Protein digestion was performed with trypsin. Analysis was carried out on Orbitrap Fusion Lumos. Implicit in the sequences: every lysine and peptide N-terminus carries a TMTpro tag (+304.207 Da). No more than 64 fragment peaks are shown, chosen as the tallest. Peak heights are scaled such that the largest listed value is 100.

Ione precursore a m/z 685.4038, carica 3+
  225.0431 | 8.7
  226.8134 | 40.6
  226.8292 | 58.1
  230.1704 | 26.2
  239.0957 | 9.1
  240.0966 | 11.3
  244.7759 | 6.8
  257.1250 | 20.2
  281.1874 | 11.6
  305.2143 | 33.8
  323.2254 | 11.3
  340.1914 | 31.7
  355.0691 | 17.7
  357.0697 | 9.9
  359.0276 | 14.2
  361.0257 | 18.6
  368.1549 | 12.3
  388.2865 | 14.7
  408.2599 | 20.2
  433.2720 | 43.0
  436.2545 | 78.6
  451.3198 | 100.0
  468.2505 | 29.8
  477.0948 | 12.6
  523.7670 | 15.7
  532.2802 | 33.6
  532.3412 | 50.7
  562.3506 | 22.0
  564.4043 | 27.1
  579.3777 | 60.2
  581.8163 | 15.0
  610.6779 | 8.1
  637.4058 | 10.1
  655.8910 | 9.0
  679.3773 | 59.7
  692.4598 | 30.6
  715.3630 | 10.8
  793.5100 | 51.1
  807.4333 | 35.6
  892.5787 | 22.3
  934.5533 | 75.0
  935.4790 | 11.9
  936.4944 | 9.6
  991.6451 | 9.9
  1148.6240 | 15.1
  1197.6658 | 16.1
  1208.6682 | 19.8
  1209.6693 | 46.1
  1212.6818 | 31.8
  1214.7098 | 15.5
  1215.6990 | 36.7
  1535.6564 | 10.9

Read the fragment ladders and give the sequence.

The uncharged mass of the precursor at m/z 685.4038 (3+) is 2053.190 Da.

y series (read from the C-terminus; start 19.018, water plus a proton):
y1 451.3198: +432.3020 = K(+304.21)
y2 579.3777: +128.0579 = Q
y3 692.4598: +113.0821 = L/I
y4 793.5100: +101.0502 = T
y5 892.5787: +99.0687 = V
y6 991.6451: +99.0664 = V
From the last y ion up to MH+: 1062.55 = a gap, left open

b-ion ladder, read starting at the N-terminus, from a single proton (1.007):
b1 433.2720: +432.2647 = Q with the terminal +304.21
b2 532.3412: +99.0692 = V
b3 679.3773: +147.0361 = M(+15.99)
b4 807.4333: +128.0560 = Q

b 807.4333 plus y 991.6451 differs from the neutral mass plus two protons by 256.13 = tentatively Q + Q

Result: QVM[+15.9949]Q<gap 256.13>VVTLQK, incomplete where a mass is shown. L stands for leucine or isoleucine, which have the same mass.

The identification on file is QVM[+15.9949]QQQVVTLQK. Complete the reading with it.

QQ weighs 256.117, for the gap of 256.13.
Its calculated mass is 2053.185 Da, and the precursor gives 2053.190.

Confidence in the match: firm, 99%
What each peak is: 451.3198 [y1] | 579.3777 [y2] | 692.4598 [y3] | 793.5100 [y4] | 892.5787 [y5] | 991.6451 [y6] | 433.2720 [b1] | 532.3412 [b2] | 679.3773 [b3] | 807.4333 [b4] | 562.3506 [y2-NH3] | 305.2143 [cleaved tag]